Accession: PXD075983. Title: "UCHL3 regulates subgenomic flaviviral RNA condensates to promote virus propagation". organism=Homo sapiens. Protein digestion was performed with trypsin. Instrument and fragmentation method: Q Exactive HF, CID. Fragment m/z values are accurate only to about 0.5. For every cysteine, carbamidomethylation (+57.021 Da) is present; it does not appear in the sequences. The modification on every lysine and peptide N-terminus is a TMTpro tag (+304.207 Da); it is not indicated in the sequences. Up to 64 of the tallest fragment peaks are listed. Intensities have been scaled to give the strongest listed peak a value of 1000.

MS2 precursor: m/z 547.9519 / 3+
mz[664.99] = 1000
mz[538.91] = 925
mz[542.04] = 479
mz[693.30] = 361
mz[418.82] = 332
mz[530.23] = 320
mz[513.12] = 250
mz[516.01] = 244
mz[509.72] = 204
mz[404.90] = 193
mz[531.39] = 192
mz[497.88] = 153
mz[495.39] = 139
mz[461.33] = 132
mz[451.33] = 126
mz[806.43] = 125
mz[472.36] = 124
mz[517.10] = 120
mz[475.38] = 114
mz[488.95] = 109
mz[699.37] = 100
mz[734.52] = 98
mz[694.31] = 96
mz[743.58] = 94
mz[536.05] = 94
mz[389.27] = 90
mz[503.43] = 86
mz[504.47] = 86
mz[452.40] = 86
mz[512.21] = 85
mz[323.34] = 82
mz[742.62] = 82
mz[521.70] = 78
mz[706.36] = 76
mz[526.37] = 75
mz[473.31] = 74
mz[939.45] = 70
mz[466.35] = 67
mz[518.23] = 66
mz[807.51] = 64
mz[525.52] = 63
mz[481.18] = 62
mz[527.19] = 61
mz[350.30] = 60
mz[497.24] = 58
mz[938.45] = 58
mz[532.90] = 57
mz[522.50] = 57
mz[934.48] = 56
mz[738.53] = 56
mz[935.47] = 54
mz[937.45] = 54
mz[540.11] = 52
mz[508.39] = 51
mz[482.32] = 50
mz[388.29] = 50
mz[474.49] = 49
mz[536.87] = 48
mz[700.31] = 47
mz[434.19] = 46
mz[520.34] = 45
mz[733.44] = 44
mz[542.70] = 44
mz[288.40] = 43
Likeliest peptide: AHADHIGQGFER - 0.99
Mods: only the fixed ones
Molecular formula: C65[13C]7H109N21[15N]2O21
Monoisotopic mass: 1640.8344 Da
Error: -0.3 ppm
Share of listed intensity explained: 29%
Cleavages seen: 7 of 11
Protein: Lysine-specific demethylase RSBN1L (RSBN1L, Q6PCB5)
Residues: 570-581
Protein's organism: Homo sapiens
Precursor neutral mass: 1640.834 Da
Order not shown by the fragments: A1-A3, G7-Q8, F10-E11
Assignments: {"451.33": "y3 +FER", "508.39": "y4 +G", "693.30": "y6 +GQ", "806.43": "y7 +I", "472.36": "y8²⁺ +H", "530.23": "y9²⁺ +D", "699.37": "b4", "418.82": "b5²⁺ +H", "475.38": "b6²⁺ +I", "734.52": "b11²⁺", "434.19": "y3-NH3", "542.04": "prec-H2O³⁺", "694.31": "y6 iso1", "700.31": "b4 iso1", "807.51": "y7 iso1"}